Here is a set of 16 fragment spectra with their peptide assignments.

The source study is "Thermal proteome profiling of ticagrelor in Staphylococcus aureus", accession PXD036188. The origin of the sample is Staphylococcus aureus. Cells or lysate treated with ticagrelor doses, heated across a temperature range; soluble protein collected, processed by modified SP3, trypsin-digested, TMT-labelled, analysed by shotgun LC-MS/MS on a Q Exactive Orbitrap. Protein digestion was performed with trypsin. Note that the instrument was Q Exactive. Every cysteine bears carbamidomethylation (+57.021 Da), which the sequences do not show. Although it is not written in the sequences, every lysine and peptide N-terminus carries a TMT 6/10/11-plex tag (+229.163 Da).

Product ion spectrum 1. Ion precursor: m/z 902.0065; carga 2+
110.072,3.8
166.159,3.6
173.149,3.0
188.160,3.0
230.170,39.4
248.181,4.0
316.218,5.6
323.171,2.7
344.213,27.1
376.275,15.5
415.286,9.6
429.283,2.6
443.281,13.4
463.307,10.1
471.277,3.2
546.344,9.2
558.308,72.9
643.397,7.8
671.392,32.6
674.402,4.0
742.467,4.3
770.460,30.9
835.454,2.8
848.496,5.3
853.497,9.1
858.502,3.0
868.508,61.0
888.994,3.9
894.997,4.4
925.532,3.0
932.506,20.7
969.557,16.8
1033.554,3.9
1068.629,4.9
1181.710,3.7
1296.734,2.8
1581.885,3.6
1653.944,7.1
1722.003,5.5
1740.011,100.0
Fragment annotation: b3 at 558.308; y6-64 at 868.508; tag ion at 230.170; b4 at 671.392; b5 at 770.460; b1 at 344.213; y6 at 932.506; y7-64 at 969.557; y1 at 376.275; b2 at 443.281; y2 at 463.307; a2 at 415.286; y3-64 at 546.344; b6-18 at 853.497; a4 at 643.397; a1 at 316.218; y8-64 at 1068.629; a5 at 742.467; y4-64 at 674.402; y7 at 1033.554; y9-64 at 1181.710; y5 at 835.454; y10-64 at 1296.734; internal-PPQ at 323.171
Call: NVDIVTPPQM[Oxidation]SK
Confidence: 99%
PTMs: oxidation on M10
Bond coverage: 9 of 11
Residues the ladder does not order: P8-M10

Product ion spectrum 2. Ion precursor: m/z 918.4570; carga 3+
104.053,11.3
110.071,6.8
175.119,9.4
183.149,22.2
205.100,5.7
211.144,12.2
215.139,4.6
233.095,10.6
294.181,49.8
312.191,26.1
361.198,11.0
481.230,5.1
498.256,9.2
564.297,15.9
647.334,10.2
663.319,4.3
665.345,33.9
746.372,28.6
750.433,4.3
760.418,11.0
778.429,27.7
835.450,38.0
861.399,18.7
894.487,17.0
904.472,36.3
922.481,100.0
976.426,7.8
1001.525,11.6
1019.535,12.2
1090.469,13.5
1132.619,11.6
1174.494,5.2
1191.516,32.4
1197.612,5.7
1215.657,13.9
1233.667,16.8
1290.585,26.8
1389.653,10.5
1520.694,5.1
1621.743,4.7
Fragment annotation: b7 at 922.481; internal-PIT-18 at 294.181; b6 at 835.450; b7-18 at 904.472; b4 at 665.345; y9 at 1191.516; y5 at 746.372; b5 at 778.429; y10 at 1290.585; internal-PIT at 312.191; internal-PI-28 at 183.149; y6 at 861.399; a7 at 894.487; b10 at 1233.667; b3 at 564.297; b10-18 at 1215.657; y8 at 1090.469; internal-PI at 211.144; b8 at 1019.535; b9 at 1132.619; b8-18 at 1001.525; imm. M at 104.053; y2 at 361.198; b5-18 at 760.418; internal-TM at 233.095; y11 at 1389.653; b4-18 at 647.334; y1 at 175.119; y3 at 498.256; y7 at 976.426; imm. H at 110.071; internal-TM-28 at 205.100; y9-17 at 1174.494; y12 at 1520.694; y3-17 at 481.230; y13 at 1621.743; internal-TL at 215.139; a5 at 750.433
Call: NGYTLGSPITMVVTNDDFTHWR
Confidence: 99%
PTMs: only the fixed ones
Bond coverage: 18 of 21
Residues the ladder does not order: N1-Y3, F18-T19

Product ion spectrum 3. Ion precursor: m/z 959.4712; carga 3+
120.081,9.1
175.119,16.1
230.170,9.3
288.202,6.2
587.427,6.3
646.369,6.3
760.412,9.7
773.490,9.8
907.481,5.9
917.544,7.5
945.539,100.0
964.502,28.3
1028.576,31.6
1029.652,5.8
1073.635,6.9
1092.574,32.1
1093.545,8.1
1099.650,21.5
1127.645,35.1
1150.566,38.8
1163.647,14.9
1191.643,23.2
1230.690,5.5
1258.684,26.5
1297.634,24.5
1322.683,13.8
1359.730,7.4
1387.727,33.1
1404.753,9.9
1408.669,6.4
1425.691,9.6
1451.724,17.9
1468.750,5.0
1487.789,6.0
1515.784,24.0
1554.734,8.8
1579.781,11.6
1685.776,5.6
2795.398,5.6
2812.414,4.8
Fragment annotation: b5 at 945.539; y10 at 1150.566; b7-64 at 1127.645; b9-64 at 1387.727; b6 at 1092.574; b6-64 at 1028.576; y8 at 964.502; b8-64 at 1258.684; y11 at 1297.634; b10-64 at 1515.784; b7 at 1191.643; b9 at 1451.724; y1 at 175.119; a7 at 1163.647; b8 at 1322.683; b10 at 1579.781; b3 at 773.490; y6 at 760.412; y12 at 1425.691; tag ion at 230.170; imm. F at 120.081; y13 at 1554.734; y9 at 1093.545; a5 at 917.544; y12-17 at 1408.669; b1 at 587.427; y5 at 646.369; y2 at 288.202; y7 at 907.481; y14 at 1685.776
Call: KGEGDM[Oxidation]VMEQFGEGFNMNIIR
Confidence: 99%
PTMs: oxidation on M6
Bond coverage: 16 of 20
Residues the ladder does not order: G2-E3, G4-D5, M17-I19

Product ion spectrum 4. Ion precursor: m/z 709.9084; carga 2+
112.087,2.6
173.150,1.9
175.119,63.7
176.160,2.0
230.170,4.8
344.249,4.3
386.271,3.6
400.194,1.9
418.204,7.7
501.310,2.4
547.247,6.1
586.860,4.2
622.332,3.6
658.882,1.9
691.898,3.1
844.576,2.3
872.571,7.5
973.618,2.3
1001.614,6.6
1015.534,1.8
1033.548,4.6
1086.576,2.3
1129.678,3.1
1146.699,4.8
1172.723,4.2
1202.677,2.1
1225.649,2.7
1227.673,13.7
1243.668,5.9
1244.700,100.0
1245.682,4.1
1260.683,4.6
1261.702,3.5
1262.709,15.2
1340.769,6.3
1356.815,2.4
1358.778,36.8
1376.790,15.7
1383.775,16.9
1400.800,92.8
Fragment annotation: b6 at 1244.700; y1 at 175.119; b6-17 at 1227.673; y3 at 418.204; b3 at 872.571; b4 at 1001.614; y4 at 547.247; tag ion at 230.170; y6 at 1033.548; b1 at 386.271; b5 at 1129.678; imm. R-17 at 112.087; b4^2 at 501.310; a4 at 973.618; a3 at 844.576; y3-18 at 400.194; y6-18 at 1015.534
Call: RKEEQDR
Confidence: 99%
PTMs: only the fixed ones
Bond coverage: 5 of 6
Residues the ladder does not order: K2-E3

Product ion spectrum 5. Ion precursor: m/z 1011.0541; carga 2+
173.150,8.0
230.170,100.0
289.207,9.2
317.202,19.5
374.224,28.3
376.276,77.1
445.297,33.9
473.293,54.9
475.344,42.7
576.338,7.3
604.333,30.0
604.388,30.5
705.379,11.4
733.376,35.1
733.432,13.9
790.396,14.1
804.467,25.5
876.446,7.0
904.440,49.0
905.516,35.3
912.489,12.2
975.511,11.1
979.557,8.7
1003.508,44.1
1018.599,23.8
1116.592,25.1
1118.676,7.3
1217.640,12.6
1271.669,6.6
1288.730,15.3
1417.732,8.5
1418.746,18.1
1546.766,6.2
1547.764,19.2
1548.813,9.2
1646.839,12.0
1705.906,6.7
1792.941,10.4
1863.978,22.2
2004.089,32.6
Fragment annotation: tag ion at 230.170; y1 at 376.276; b3 at 473.293; b7 at 904.440; b8 at 1003.508; y2 at 475.344; y6 at 905.516; b5 at 733.376; a3 at 445.297; y3 at 604.388; b4 at 604.333; b2 at 374.224; y5 at 804.467; b9 at 1116.592; y7 at 1018.599; b1 at 317.202; y10 at 1288.730; b6 at 790.396; y4 at 733.432; b10 at 1217.640; a5 at 705.379; a8 at 975.511; a1 at 289.207; y12 at 1548.813; b12 at 1417.732; a4 at 576.338; a7 at 876.446; b13 at 1546.766
Call: SGVMEGNVITAEEVK
Confidence: 99%
PTMs: only the fixed ones
Bond coverage: 14 of 14
Residues the ladder does not order: none

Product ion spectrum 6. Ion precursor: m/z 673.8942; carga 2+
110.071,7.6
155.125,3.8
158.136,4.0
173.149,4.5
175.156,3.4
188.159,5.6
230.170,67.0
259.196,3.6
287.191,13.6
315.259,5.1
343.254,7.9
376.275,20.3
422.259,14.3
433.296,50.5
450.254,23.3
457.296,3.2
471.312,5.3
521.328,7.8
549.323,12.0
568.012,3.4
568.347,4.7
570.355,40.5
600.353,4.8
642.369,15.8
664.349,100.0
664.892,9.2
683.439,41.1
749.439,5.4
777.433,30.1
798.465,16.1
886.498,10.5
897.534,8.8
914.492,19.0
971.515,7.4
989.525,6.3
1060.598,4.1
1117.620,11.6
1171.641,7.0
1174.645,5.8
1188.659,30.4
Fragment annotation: b4 at 664.349; tag ion at 230.170; y2 at 433.296; y4 at 683.439; y3 at 570.355; b5 at 777.433; b2 at 450.254; y1 at 376.275; b6 at 914.492; y5 at 798.465; a2 at 422.259; b1 at 287.191; b3 at 549.323; a6 at 886.498; precursor-18^2 at 664.892; y6 at 897.534; a3 at 521.328; imm. H at 110.071; b7 at 971.515; a5 at 749.439; y7 at 1060.598; a1 at 259.196
Call: GYVDLHGK
Confidence: 99%
PTMs: only the fixed ones
Bond coverage: 7 of 7
Residues the ladder does not order: none

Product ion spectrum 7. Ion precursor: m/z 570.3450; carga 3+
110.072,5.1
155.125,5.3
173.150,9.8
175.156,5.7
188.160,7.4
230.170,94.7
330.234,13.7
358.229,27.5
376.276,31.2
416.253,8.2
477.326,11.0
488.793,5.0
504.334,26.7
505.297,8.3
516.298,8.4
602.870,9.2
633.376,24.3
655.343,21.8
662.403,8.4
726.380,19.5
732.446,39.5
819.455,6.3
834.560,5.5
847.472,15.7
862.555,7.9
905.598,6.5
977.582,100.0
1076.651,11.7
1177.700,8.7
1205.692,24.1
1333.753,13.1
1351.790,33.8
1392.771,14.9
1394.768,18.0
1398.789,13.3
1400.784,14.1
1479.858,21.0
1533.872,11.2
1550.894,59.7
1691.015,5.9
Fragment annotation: b4 at 977.582; tag ion at 230.170; y4 at 732.446; y7 at 1351.790; y1 at 376.276; b1 at 358.229; y2 at 504.334; y3 at 633.376; b6 at 1205.692; y5 at 847.472; a1 at 330.234; b7 at 1333.753; b5 at 1076.651; y6^2 at 602.870; a6 at 1177.700; b2 at 505.297; b3 at 862.555; a3 at 834.560
Call: QFKDVEQK
Confidence: 99%
PTMs: only the fixed ones
Bond coverage: 7 of 7
Residues the ladder does not order: none

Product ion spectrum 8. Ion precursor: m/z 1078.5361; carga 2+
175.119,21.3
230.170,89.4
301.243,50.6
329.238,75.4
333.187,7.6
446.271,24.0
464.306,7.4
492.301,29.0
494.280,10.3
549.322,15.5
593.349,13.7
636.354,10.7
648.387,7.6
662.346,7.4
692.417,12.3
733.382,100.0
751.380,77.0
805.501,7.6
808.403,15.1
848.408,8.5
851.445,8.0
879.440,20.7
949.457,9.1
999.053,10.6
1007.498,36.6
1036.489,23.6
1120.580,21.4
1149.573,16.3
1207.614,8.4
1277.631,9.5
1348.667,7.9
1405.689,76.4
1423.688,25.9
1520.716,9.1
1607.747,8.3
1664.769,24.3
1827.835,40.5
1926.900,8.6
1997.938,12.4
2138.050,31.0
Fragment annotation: y7 at 733.382; tag ion at 230.170; b5 at 751.380; y14 at 1405.689; b1 at 329.238; a1 at 301.243; y18 at 1827.835; b8 at 1007.498; b2 at 492.301; b12 at 1423.688; y17 at 1664.769; y4 at 446.271; y10 at 1036.489; b9 at 1120.580; y1 at 175.119; b7 at 879.440; y11 at 1149.573; b3 at 549.322; b6 at 808.403; b4 at 636.354; y12 at 1277.631; y15 at 1520.716; y9 at 949.457; y8 at 848.408; b10 at 1207.614; y16 at 1607.747; a7 at 851.445; y13 at 1348.667; y3 at 333.187; y6 at 662.346; a2 at 464.306
Call: VYGSDGAQLSTDASELASR
Confidence: 99%
PTMs: only the fixed ones
Bond coverage: 16 of 18
Residues the ladder does not order: S14-E15, A17-S18

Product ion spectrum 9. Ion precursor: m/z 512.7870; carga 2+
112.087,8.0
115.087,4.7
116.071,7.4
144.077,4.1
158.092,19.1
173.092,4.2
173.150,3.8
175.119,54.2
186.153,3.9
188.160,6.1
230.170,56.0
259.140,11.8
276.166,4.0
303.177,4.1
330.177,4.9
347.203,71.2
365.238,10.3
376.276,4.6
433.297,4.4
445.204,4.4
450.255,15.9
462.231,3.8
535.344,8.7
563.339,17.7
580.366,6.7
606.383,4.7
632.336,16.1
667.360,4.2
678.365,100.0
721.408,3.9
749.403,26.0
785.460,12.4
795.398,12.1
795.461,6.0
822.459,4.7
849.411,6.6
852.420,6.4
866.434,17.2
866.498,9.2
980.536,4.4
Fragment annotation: b4 at 678.365; y3 at 347.203; tag ion at 230.170; y1 at 175.119; b5 at 749.403; y1-17 at 158.092; b3 at 563.339; y6 at 632.336; b2 at 450.255; y2-17 at 259.140; a1 at 365.238; a3 at 535.344; imm. R-17 at 112.087; y3-17 at 330.177; y4-17 at 445.204; internal-AT at 173.092; y2 at 276.166; a5 at 721.408; y4 at 462.231
Call: YGLDATR
Confidence: 99%
PTMs: only the fixed ones
Bond coverage: 6 of 6
Residues the ladder does not order: none

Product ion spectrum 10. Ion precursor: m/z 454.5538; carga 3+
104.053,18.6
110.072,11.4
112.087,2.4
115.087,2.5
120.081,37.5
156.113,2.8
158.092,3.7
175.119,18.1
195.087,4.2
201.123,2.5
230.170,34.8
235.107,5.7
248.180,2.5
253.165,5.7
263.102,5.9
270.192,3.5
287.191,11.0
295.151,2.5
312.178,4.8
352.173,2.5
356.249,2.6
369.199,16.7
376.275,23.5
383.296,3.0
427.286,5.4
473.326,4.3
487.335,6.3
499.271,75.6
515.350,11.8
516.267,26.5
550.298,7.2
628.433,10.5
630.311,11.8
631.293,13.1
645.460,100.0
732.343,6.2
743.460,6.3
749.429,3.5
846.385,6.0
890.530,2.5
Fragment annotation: b3 at 499.271; imm. F at 120.081; tag ion at 230.170; y4 at 516.267; imm. M at 104.053; y1 at 175.119; y3 at 369.199; y5 at 631.293; b4 at 630.311; imm. H at 110.072; b1 at 287.191; y6 at 732.343; b6 at 846.385; internal-DF at 263.102; internal-DF-28 at 235.107; y2 at 312.178; internal-GH at 195.087; y1-17 at 158.092; a2 at 356.249; y2-17 at 295.151; y3-17 at 352.173; imm. R-17 at 112.087
Call: GPDMTDFGHR
Confidence: 99%
PTMs: only the fixed ones
Bond coverage: 8 of 9
Residues the ladder does not order: P2-D3

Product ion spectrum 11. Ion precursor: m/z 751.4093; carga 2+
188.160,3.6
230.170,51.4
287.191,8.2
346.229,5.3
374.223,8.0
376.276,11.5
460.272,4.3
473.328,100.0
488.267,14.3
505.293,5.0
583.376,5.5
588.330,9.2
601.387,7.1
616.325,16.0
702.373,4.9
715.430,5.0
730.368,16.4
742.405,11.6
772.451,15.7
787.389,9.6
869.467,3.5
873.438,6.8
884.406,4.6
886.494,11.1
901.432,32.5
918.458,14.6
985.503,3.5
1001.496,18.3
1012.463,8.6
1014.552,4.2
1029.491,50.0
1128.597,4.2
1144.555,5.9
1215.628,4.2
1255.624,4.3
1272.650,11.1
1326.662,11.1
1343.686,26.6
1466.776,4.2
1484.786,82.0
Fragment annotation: y2 at 473.328; tag ion at 230.170; b8 at 1029.491; b7 at 901.432; a8 at 1001.496; b5 at 730.368; b4 at 616.325; y5 at 772.451; b3 at 488.267; precursor-18^2 at 742.405; y1 at 376.276; y6 at 886.494; b6 at 787.389; a4 at 588.330; b8-17 at 1012.463; b1 at 287.191; b2 at 374.223; y3 at 601.387; a7 at 873.438; y3-18 at 583.376; a2 at 346.229; y4 at 715.430; a5 at 702.373; b7-17 at 884.406; a3 at 460.272; y7 at 1014.552; y8 at 1128.597; y9 at 1215.628; y6-17 at 869.467
Call: GSNQNGNQPK
Confidence: 99%
PTMs: only the fixed ones
Bond coverage: 9 of 9
Residues the ladder does not order: none

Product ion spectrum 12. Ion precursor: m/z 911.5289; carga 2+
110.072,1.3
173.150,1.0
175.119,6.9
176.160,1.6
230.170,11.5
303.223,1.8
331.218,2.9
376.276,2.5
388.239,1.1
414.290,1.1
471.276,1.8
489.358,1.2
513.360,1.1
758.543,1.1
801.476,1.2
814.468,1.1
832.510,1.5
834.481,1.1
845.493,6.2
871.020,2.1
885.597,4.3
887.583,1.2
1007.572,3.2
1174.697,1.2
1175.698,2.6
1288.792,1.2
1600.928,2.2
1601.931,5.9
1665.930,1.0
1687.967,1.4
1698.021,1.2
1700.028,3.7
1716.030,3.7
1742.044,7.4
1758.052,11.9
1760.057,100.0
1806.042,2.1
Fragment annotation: tag ion at 230.170; y1 at 175.119; b1 at 331.218; a1 at 303.223; b3-64 at 471.276; y5 at 887.583; y8 at 1174.697; y4 at 758.543; b2 at 388.239
Call: TGM[Oxidation]LGTEEIIKR
Confidence: 90%
PTMs: oxidation on M3
Bond coverage: 6 of 11
Residues the ladder does not order: M3-L4, G5-E7, I9-K11

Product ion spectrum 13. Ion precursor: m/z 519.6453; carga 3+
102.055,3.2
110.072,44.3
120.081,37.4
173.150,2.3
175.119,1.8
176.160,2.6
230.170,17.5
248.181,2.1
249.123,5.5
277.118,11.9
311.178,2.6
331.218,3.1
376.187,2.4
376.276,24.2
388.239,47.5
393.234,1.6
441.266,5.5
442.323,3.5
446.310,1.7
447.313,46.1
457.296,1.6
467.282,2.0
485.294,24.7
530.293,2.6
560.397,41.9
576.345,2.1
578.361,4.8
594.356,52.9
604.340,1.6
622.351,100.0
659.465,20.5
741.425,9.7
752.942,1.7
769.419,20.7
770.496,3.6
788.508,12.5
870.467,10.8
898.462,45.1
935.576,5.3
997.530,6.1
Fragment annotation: b4 at 622.351; a4 at 594.356; b2 at 388.239; y2 at 447.313; b6 at 898.462; imm. H at 110.072; y3 at 560.397; imm. F at 120.081; b3 at 485.294; y1 at 376.276; b5 at 769.419; y4 at 659.465; tag ion at 230.170; y5 at 788.508; internal-FE at 277.118; a6 at 870.467; a5 at 741.425; b7 at 997.530; internal-FE-28 at 249.123; y6 at 935.576; y5-18 at 770.496; imm. E at 102.055; b1 at 331.218; internal-FEV at 376.187; y8-18^2 at 576.345; b3-18 at 467.282; b4-18 at 604.340; a3 at 457.296
Call: TGPHFEVLAK
Confidence: 99%
PTMs: only the fixed ones
Bond coverage: 9 of 9
Residues the ladder does not order: none

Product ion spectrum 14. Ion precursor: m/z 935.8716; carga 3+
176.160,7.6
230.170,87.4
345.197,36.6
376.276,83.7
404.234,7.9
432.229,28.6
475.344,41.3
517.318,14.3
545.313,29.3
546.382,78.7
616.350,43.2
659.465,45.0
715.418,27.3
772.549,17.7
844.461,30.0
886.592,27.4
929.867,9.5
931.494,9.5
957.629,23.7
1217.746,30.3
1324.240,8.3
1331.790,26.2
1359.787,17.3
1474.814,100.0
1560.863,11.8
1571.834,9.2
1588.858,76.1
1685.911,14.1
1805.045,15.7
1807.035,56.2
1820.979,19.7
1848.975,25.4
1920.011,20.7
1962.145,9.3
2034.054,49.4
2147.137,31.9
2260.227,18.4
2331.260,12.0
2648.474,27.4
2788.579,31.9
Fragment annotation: b10 at 1474.814; tag ion at 230.170; y1 at 376.276; y3 at 546.382; b11 at 1588.858; b15 at 2034.054; y4 at 659.465; b4 at 616.350; y2 at 475.344; b1 at 345.197; b16 at 2147.137; y9 at 1217.746; b6 at 844.461; b3 at 545.313; b2 at 432.229; y6 at 886.592; b5 at 715.418; y10 at 1331.790; b13 at 1848.975; y7 at 957.629; b14 at 1920.011; a13 at 1820.979; b17 at 2260.227; y5 at 772.549; b9 at 1359.787; a3 at 517.318; b12 at 1685.911; b18 at 2331.260; a11 at 1560.863; b7 at 931.494; precursor-18^3 at 929.867; y14 at 1962.145; b11-17 at 1571.834; a2 at 404.234
Call: DSIAVESAKDNPYANLIAVK
Confidence: 99%
PTMs: only the fixed ones
Bond coverage: 18 of 19
Residues the ladder does not order: A8-K9

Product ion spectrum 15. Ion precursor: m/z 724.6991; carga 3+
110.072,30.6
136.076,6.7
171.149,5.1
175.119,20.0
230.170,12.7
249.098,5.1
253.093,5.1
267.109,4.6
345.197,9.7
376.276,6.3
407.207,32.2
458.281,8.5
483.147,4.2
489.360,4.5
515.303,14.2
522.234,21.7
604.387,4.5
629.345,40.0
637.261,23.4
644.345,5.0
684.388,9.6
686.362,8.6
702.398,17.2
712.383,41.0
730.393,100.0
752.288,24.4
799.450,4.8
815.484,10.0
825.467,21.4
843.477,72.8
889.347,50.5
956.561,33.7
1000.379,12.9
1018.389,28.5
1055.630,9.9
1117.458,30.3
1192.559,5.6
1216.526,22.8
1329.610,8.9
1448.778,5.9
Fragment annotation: b5 at 730.393; b6 at 843.477; y7 at 889.347; b5-18 at 712.383; b4 at 629.345; b7 at 956.561; y3 at 407.207; imm. H at 110.072; y9 at 1117.458; y8 at 1018.389; y6 at 752.288; y5 at 637.261; y10 at 1216.526; y4 at 522.234; b6-18 at 825.467; y1 at 175.119; a5 at 702.398; b3 at 515.303; y8-18 at 1000.379; tag ion at 230.170; a6 at 815.484; b8 at 1055.630; b1 at 345.197; y11 at 1329.610; b2 at 458.281; internal-EH-18 at 249.098; internal-HD at 253.093; internal-EH at 267.109; internal-HDDD at 483.147
Call: DLGNTLIVVEHDDDTMR
Confidence: 99%
PTMs: only the fixed ones
Bond coverage: 15 of 16
Residues the ladder does not order: T15-M16

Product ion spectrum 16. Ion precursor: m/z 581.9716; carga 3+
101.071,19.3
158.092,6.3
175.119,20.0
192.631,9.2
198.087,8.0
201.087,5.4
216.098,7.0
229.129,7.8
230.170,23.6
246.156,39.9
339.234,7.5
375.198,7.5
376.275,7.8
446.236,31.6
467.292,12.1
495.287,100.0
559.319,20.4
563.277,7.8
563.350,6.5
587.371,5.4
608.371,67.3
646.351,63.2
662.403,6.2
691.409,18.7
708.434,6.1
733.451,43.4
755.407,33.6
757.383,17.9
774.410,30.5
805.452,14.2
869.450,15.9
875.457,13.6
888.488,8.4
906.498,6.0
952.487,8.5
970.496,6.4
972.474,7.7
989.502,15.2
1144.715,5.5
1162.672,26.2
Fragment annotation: b2 at 495.287; b3 at 608.371; y6 at 646.351; y2 at 246.156; b4 at 755.407; y4 at 446.236; y7 at 774.410; tag ion at 230.170; y5 at 559.319; y1 at 175.119; imm. Q at 101.071; b4-64 at 691.409; y7-17 at 757.383; b5 at 869.450; y9 at 989.502; b5-64 at 805.452; y8 at 875.457; a2 at 467.292; b6-18 at 952.487; internal-NT-18 at 198.087; y2-17 at 229.129; y9-17 at 972.474; a1 at 339.234; y3 at 375.198; internal-NT at 216.098; b6 at 970.496; y1-17 at 158.092; b6-64 at 906.498; internal-AE at 201.087
Call: HQLM[Oxidation]NTQSIAEAR
Confidence: 99%
PTMs: oxidation on M4
Bond coverage: 11 of 12
Residues the ladder does not order: H1-Q2